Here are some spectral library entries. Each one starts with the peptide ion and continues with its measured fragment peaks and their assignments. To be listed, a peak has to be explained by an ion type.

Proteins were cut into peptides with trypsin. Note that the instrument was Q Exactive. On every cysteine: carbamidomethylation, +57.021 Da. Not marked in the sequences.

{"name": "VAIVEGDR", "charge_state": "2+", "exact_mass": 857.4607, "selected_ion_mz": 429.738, "Mz": [688.367,175.119,575.281,171.113,759.389,476.214], "ab": [100.0,88.9,85.0,81.1,63.5,42.2], "ion": ["y6","y1","y5","b2","y7","y4"]}
Confidence in the match: near certain

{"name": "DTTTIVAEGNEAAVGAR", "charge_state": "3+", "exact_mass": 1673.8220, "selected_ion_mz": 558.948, "Mz": [544.319,473.281,303.177,175.119,401.168,402.246,514.255,844.425,217.081,673.356,189.086,199.072,171.114,157.097], "ab": [100.0,90.9,60.5,48.2,31.4,30.9,21.7,21.2,19.3,17.7,17.5,11.6,11.0,10.8], "ion": ["y6","y5","y3","y1","b4-H2O","y4","b5-H2O","y9","b2","y7","a2","b2-H2O","internal VA","internal VG"]}
Confidence in the match: near certain

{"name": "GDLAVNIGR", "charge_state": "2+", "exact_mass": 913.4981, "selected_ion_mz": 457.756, "Mz": [629.376,558.337,286.139,175.119,742.452,442.238,345.225,215.113,171.113], "ab": [100.0,88.1,39.6,25.8,10.6,9.2,7.3,6.8,6.7], "ion": ["y6","y5","b3","y1","y7","y4-NH3","y3","y2-NH3","internal AV"]}
Confidence in the match: near certain

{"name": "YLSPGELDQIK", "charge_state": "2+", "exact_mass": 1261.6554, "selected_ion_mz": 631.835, "Mz": [249.159,899.477,277.154,450.244,986.508,802.429,616.363,503.283,640.292,512.236,284.124,388.253,364.185,157.096,745.410,493.761,371.229,397.209,201.122,357.174,371.155,370.244,260.197,185.092,484.757,1099.597,244.092,167.081,173.128,242.149,187.070,155.081], "ab": [100.0,48.7,45.1,38.9,36.5,32.3,14.9,13.6,11.8,11.0,10.8,10.7,10.5,8.7,8.5,7.1,6.9,6.5,6.3,5.4,5.1,3.5,3.3,3.3,3.1,2.5,2.4,2.1,2.0,1.9,1.6,1.6], "ion": ["a2","y8","b2","y8++","y9","y7","y5","y4","internal PGELDQ","internal PGELD","internal PGE","y3","b3","internal SP-CO","y6","y9++","y3-NH3","internal PGEL","internal LS","internal LDQ","internal SPGE","y3-H2O","y2","internal SP","y9-H2O++","y10","internal DQ","internal SP-H2O","internal LS-CO","internal QI","internal GE","internal PG"]}
Confidence in the match: near certain